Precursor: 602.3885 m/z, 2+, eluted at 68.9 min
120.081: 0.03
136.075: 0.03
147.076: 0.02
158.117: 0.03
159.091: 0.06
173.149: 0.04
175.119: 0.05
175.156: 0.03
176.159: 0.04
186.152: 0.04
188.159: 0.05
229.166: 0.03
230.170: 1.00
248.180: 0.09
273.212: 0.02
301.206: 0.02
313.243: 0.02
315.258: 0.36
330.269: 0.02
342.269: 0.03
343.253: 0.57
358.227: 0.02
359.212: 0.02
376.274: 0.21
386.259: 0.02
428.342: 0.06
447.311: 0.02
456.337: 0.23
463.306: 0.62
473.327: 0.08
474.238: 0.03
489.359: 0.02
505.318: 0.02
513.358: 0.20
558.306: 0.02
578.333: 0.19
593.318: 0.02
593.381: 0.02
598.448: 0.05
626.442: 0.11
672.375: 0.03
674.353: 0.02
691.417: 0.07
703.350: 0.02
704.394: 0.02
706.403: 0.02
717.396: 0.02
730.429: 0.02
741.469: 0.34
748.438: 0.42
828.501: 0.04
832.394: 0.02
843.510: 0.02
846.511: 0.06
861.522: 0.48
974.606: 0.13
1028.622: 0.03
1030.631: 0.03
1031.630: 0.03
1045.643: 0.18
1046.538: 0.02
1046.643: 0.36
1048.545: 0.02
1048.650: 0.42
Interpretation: [TMT6plex]-IIGIDSK[TMT6plex]
Est. probability: 75%
Alternative assignments: [TMT6plex]-LIGIDSK[TMT6plex] - 10%; [TMT6plex]-LIGLDSK[TMT6plex] - 10%
Neutral mass: 1202.762 Da
Peak annotations for the leading candidate: [(230.17, "cleaved tag"), (315.26, "a1"), (343.25, "b1"), (376.27, "y1"), (428.34, "a2"), (456.34, "b2"), (463.31, "y2"), (513.36, "b3"), (578.33, "y3"), (593.38, "precursor-H2O^2"), (598.45, "a4"), (626.44, "b4"), (691.42, "y4"), (730.43, "y5-H2O"), (741.47, "b5"), (748.44, "y5"), (828.50, "b6"), (843.51, "y6-H2O"), (861.52, "y6")]

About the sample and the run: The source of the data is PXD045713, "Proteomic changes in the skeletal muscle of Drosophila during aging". Sample species: Drosophila melanogaster. The sample: run type: fraction series; strain: w1118; material: thorax (skeletal muscle), male; mixed conditions: age 1 week and 8 weeks; fraction: 3. The proteins had been digested by trypsin. Spectra were recorded on Orbitrap Fusion using HCD fragmentation.